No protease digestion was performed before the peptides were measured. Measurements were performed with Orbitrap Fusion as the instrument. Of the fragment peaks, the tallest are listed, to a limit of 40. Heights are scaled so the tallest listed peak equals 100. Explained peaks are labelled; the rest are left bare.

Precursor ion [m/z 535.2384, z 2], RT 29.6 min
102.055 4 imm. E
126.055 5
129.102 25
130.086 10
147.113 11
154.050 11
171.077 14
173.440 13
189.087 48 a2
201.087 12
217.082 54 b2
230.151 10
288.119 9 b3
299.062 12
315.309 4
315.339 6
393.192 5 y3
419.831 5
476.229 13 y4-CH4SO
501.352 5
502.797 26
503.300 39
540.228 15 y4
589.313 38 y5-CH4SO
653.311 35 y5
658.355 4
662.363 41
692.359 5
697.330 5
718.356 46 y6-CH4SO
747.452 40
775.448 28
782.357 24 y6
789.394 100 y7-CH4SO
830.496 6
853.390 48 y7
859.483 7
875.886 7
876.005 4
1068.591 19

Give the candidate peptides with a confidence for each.
SEAELM[Oxidation]RSM
Confidence: 98%

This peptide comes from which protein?
Trimethylguanosine synthase (TGS1, Q96RS0), residues 89 to 97.